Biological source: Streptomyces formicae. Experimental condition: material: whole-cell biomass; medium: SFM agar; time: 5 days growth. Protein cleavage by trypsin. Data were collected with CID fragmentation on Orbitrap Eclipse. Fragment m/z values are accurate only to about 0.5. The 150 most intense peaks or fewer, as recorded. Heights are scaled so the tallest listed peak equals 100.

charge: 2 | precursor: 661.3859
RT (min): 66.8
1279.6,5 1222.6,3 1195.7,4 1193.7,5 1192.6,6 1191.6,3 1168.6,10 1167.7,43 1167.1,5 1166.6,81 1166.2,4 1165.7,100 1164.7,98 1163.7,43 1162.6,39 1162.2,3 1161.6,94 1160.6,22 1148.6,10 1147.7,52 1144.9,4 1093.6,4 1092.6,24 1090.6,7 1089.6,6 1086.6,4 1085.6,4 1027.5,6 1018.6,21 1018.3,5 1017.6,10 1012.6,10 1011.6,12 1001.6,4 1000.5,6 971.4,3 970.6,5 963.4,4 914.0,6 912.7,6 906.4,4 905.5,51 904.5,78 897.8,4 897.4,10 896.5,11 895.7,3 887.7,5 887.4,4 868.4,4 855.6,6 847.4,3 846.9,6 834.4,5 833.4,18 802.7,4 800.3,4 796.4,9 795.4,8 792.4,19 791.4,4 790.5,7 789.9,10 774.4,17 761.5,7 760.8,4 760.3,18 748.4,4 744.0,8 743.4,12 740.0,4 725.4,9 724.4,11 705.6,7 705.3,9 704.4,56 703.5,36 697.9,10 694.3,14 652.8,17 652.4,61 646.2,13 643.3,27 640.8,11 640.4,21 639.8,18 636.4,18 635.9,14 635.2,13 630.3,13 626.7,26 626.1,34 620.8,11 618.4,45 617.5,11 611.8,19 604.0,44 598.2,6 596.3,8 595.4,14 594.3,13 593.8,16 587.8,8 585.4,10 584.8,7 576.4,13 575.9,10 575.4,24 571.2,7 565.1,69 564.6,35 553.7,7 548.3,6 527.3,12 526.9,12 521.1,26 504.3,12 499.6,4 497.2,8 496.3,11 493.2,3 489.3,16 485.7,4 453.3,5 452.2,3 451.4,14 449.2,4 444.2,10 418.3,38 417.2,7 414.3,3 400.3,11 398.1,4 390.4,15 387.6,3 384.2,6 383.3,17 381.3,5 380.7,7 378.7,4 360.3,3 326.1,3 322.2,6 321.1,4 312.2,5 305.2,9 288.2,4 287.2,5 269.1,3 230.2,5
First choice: (+304.21)-LAESSILER (very high, 99%)
Share of listed intensity explained: 21% | Bonds covered: 7 of 8 | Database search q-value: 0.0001 | Species: Streptomyces formicae
Identified fragments:
y_2-NH3 287.2
a_1 390.4
y_3-NH3 400.3
y_3 417.2
b_1 418.3
b_2 489.3
b_3 618.4
prec-H2O(2+) 652.4
y_6 704.4
y_6 13C 705.3
b_5-H2O 774.4
b_5 792.4
y_7 833.4
y_7 13C 834.4
y_8 904.5
b_7 1018.6
b_8 1147.7
b_8 13C 1148.6